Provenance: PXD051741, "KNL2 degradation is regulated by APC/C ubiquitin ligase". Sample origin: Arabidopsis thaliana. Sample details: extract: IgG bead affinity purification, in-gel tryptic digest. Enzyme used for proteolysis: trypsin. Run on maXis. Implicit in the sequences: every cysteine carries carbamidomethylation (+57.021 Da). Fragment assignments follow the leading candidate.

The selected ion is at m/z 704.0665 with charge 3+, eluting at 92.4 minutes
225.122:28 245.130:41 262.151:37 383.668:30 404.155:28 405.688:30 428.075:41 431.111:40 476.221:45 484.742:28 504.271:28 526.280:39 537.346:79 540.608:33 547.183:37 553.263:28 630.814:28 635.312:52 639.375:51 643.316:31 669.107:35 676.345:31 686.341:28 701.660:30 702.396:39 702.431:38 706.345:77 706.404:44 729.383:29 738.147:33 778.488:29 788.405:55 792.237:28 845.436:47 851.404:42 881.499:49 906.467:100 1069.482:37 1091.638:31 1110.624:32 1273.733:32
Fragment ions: {"y5": 635.312, "y6 +A": 706.345, "y8 +SL": 906.467, "b5": 526.280, "b6 +L": 639.375, "b8 +LE": 881.499, "b10 +PI": 1091.638, "b12-H2O": 1273.733}
Match: LPISDLLEPIISLASSWQK
Chance of being right: 90%
Modified residues: none | Theoretical neutral mass: 2109.1722 Da | Mass error: +2.6 ppm | Backbone bonds with an ion: 7 of 18 | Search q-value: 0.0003 | Precursor neutral mass: 2109.178 Da